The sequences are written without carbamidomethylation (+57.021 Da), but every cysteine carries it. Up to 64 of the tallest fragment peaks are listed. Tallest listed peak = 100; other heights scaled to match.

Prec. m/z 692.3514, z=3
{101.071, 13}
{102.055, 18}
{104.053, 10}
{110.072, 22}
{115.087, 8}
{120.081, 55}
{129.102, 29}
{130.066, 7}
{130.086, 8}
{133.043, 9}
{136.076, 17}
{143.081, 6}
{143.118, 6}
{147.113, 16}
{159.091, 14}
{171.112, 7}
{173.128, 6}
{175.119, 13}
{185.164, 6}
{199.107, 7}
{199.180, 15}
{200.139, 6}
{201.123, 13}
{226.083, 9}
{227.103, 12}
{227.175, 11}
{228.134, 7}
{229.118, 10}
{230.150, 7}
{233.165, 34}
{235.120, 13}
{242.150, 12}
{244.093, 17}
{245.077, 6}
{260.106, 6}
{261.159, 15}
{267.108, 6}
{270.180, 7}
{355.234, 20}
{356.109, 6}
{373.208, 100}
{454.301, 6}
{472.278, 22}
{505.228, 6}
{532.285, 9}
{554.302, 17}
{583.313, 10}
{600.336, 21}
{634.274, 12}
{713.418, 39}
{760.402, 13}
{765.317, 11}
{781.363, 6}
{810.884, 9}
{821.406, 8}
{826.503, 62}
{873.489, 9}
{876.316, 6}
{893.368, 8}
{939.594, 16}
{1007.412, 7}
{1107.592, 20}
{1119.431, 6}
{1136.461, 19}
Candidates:
- FLEDEMQNEILIQVPEK	99%
Modified residues: none | Backbone bonds with an ion: 13 of 16 | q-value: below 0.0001 | Source protein: V-type proton ATPase 116 kDa subunit a 4 (Atp6v0a4, Q920R6) | Residues: 67-83 | Species: Mus musculus
Annotation: y1+ = 147.113, y3+ = 373.208, y4+ = 472.278, y5+ = 600.336, y6+ = 713.418, y7+ = 826.503, y8+ = 939.594, b2+ = 261.159, b4+ = 505.228, b5+ = 634.274, b6+ = 765.317, b7+ = 893.368, b8+ = 1007.412, b9+ = 1136.461, y1-H2O+ = 129.102, y1-NH3+ = 130.086, y2-NH3++ = 130.066, y5-NH3+ = 583.313, b9-NH3+ = 1119.431, a2+ = 233.165, internal PE-CO = 199.107, internal IL-CO = 199.180, internal QV-CO = 200.139, internal NE-H2O = 226.083, internal PE = 227.103, internal IL = 227.175, internal QV = 228.134, internal IQ = 242.150, internal NE = 244.093, internal ED = 245.077, internal MQ = 260.106, internal LIQ = 355.234, internal LIQV = 454.301, imm Q = 101.071, imm E = 102.055, imm M = 104.053, imm F = 120.081

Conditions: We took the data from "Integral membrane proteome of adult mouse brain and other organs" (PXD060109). Sample organism: Mus musculus. Sample conditions: genotype: wild type; material: kidney; extract: integral membrane fraction (carbonate-extracted); time: adult. Proteolysis: trypsin.